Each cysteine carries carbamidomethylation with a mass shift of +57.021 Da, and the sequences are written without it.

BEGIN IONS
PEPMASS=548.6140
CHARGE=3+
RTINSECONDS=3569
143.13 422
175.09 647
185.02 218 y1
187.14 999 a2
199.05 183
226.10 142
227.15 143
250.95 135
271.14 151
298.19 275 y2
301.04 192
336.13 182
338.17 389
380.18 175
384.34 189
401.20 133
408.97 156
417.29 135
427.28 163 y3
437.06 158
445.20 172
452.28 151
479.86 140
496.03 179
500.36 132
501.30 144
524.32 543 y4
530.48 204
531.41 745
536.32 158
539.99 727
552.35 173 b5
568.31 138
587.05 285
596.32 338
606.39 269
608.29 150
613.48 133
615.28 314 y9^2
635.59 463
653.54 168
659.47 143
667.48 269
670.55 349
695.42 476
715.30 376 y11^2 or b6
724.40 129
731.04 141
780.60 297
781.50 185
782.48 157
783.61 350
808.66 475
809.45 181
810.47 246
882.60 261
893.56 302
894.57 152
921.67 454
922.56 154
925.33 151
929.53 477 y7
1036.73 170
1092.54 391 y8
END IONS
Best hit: TLSLHYFEEPELR[Label:13C(6)15N(4)]
P(correct): 99%
Mods: a heavy SILAC label on R13 | Monoisotopic mass: 1642.8230 Da | Error: -1.7 ppm | Matched intensity: 23% | Cleavages seen: 7 of 12 | From protein: Cleavage and polyadenylation specificity factor subunit 1 (CPSF1, Q10570) | Position in protein: 117-129

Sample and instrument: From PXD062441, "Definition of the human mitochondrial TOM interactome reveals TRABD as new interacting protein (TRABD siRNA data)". The sample derives from Homo sapiens. Proteins were digested with trypsin. Fragment spectra were generated by HCD and measured on Orbitrap Ascend. Fragment tolerance: 0.5 m/z.